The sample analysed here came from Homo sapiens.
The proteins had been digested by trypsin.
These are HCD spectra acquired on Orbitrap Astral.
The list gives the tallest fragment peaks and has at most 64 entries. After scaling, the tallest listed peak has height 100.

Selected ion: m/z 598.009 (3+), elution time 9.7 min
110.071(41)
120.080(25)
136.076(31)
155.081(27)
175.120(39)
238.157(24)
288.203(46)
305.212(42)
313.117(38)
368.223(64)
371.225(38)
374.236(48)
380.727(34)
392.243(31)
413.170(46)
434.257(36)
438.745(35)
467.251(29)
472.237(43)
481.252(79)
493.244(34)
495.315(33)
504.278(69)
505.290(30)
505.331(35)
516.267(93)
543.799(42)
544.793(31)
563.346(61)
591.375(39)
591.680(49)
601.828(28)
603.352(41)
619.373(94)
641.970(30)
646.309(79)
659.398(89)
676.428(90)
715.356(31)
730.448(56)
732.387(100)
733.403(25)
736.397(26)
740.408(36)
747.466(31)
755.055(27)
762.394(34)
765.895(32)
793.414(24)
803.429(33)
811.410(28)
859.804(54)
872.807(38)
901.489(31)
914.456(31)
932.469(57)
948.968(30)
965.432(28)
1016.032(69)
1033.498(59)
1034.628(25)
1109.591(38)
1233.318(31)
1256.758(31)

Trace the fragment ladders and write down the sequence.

With m/z 598.009 and charge 3+, the precursor has a neutral mass of 1791.005 Da.

y ions, from the C-terminus, starting at water plus a proton (19.018):
y1 175.120: +156.102 = R
y2 288.203: +113.083 = L/I
y4 504.278: +216.075 = a gap that could be D + T, or E + S
y5 603.352: +99.074 = V
y6 732.387: +129.035 = E
y7 803.429: +71.042 = A
y8 932.469: +129.040 = E
MH+ exceeds the last y ion by 859.54, corresponding to residues left unassigned

b ladder (N-terminus first), start = proton (1.007):
b 563.346: +562.339 = residues left unassigned
b 676.428: +113.082 = L/I
b 747.466: +71.038 = A

From b 747.466, y 932.469 and the neutral mass: 113.08 = L/I

Putting the steps together: [562.339 Da]LALEAEV[216.075 Da]LR. This is not a full sequence. L stands for leucine or isoleucine, which have the same mass.

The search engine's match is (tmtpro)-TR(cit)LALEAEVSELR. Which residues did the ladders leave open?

- (tmtpro)-TR(cit): calculated 562.340, observed 562.339
- SE: calculated 216.075, observed 216.075
Its calculated mass is 1791.006 Da, and the precursor gives 1791.005.

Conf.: 90%
Annotated peaks: 175.120 is y1 +R, 288.203 is y2 +L, 504.278 is y4 +SE, 603.352 is y5 +V, 732.387 is y6 +E, 803.429 is y7 +A, 932.469 is y8 +E, 563.346 is b2 +(tmtpro)-TR(cit), 676.428 is b3 +L, 747.466 is b4 +A, 374.236 is b4²⁺, 715.356 is y6-NH3, 914.456 is y8-H2O, 659.398 is b3-NH3, 730.448 is b4-NH3, 305.212 is cleaved tag